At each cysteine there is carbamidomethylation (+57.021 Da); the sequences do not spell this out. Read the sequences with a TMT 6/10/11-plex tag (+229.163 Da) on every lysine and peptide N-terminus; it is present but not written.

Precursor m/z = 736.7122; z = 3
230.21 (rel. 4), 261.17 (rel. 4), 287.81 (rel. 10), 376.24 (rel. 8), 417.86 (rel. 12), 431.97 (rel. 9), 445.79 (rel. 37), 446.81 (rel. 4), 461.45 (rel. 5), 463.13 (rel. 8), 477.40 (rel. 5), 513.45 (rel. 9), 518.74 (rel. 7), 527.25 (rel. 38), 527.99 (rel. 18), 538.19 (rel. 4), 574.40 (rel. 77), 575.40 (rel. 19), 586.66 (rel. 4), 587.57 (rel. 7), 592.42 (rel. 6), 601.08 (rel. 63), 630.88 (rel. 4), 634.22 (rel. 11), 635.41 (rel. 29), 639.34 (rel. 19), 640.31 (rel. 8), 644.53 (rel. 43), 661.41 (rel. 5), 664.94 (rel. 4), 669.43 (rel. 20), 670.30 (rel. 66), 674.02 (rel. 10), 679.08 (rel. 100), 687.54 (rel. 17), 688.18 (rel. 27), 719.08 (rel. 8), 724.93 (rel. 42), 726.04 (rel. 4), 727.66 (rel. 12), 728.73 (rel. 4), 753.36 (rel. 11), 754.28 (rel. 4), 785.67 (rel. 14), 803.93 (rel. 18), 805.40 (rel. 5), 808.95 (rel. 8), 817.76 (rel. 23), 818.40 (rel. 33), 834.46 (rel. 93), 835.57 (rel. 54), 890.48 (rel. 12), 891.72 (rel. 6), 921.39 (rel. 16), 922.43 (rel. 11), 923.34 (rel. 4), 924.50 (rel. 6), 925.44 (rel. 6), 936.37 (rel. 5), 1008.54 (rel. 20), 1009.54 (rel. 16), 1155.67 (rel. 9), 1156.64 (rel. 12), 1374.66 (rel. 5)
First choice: FFDNHYFSSPYPTK - near certain
Precursor error: +2.5 ppm
Share of listed intensity explained: 67%
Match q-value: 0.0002
Neutral mass: 2207.115 Da
Residues the ladder does not order: F1-D3, P10-Y11
Assigned peaks: {"287.81": "y3(2+)", "376.24": "y1", "417.86": "y5(2+)", "445.79": "b5(2+)", "461.45": "y6(2+)", "477.40": "y2", "527.25": "b6(2+)", "574.40": "y3", "575.40": "y3 isotope", "601.08": "b7(2+)", "635.41": "b8-H2O(2+)", "639.34": "b3", "640.31": "b3 isotope", "644.53": "b8(2+)", "679.08": "b9-H2O(2+)", "688.18": "b9(2+)", "753.36": "b4", "754.28": "b4 isotope", "785.67": "y11(2+)", "808.95": "b11-H2O(2+)", "817.76": "b11(2+)", "834.46": "y5", "835.57": "y5 isotope", "890.48": "b5", "921.39": "y6", "922.43": "y6 isotope", "1008.54": "y7", "1009.54": "y7 isotope", "1155.67": "y8", "1374.66": "b9"}

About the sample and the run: Sample source (organism): Paratrimastix pyriformis. Cleaved with trypsin. Spectra were acquired by CID fragmentation; the instrument was Orbitrap Fusion. Expect fragment mass errors of up to 0.5 m/z.